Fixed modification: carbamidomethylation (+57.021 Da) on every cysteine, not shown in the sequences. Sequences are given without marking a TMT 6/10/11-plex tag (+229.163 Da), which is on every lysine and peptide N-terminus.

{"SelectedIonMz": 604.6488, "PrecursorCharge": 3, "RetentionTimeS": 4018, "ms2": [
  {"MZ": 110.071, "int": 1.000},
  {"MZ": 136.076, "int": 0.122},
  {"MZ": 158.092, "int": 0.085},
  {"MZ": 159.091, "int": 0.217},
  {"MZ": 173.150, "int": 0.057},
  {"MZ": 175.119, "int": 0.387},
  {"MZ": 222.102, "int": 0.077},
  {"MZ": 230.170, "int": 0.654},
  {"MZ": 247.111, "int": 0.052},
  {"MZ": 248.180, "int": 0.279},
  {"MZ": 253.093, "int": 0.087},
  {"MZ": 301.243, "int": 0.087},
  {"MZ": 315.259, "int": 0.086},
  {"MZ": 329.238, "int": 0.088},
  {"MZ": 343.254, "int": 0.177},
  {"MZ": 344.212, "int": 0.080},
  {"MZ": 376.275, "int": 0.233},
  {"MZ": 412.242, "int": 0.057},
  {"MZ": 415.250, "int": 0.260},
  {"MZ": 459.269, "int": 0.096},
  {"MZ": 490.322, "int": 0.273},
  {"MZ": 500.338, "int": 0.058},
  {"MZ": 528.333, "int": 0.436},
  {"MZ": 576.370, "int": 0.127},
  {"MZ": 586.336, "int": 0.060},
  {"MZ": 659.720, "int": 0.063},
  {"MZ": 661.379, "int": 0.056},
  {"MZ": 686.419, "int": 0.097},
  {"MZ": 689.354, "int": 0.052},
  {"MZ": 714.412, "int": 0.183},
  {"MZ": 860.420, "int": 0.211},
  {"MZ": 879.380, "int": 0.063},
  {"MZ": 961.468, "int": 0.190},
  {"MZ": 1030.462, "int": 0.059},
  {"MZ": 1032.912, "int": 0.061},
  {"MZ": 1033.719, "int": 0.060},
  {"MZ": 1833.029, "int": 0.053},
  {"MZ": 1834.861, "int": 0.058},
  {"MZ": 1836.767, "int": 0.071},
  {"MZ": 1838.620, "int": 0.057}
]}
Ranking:
- NALWHTGNTEGQVR, 0.99
Share of listed intensity explained: 62%; Organism: Mus musculus
Fragment annotation:
- imm. H, 110.071
- y1-NH3, 158.092
- imm. W, 159.091
- y1, 175.119
- cleaved tag, 230.170
- b1, 344.212
- b2, 415.250
- y4, 459.269
- a3, 500.338
- b3, 528.333
- a4, 686.419
- y6, 689.354
- b4, 714.412
- y8, 860.420
- y9, 961.468

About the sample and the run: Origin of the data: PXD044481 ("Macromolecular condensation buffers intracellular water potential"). This sample is of Mus musculus origin. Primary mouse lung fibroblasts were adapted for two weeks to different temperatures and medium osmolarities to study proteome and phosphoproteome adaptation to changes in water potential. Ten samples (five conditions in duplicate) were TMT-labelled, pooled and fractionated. Sample conditions: material: primary lung fibroblasts; tmt channels: control, hypoosmotic, hyperosmotic, low temperature, high temperature (duplicates) mixed in one run. The proteins had been digested by trypsin. Setup: Q Exactive, HCD.